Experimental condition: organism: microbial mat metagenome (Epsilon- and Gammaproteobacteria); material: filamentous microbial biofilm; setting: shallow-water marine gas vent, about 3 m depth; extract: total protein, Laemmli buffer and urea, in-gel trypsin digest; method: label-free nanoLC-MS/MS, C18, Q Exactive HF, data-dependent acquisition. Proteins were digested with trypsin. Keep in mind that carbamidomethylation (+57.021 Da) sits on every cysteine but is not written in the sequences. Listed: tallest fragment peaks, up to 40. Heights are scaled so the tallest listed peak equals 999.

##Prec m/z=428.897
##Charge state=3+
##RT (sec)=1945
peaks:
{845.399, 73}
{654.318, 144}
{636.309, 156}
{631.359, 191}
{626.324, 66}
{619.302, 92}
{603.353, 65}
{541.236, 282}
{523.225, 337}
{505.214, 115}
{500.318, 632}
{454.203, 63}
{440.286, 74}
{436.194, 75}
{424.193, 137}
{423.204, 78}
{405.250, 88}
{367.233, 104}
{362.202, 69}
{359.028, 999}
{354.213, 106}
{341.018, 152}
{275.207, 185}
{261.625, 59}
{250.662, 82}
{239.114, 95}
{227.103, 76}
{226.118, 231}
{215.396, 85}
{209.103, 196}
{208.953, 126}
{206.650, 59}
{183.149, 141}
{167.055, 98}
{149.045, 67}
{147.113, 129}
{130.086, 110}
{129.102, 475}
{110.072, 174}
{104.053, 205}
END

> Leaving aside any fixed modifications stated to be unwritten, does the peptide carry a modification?
None to report.

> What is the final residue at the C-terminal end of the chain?
Lysine, K.

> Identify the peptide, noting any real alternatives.
#1 HATGSSIMPQKK [confident, 99%]

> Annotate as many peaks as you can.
{"104.053": "Imm-M", "110.072": "Imm-H", "129.102": "y1-H2O", "130.086": "y1-NH3", "147.113": "y1", "209.103": "b2", "226.118": "internal PQ", "250.662": "y4^2", "275.207": "y2", "354.213": "internal PQK", "436.194": "b5-H2O", "454.203": "b5", "500.318": "y4", "523.225": "b6-H2O", "541.236": "b6", "626.324": "a7", "631.359": "y5", "636.309": "b7-H2O", "654.318": "b7"}

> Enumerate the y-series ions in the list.
y1, y2, y4 and y5.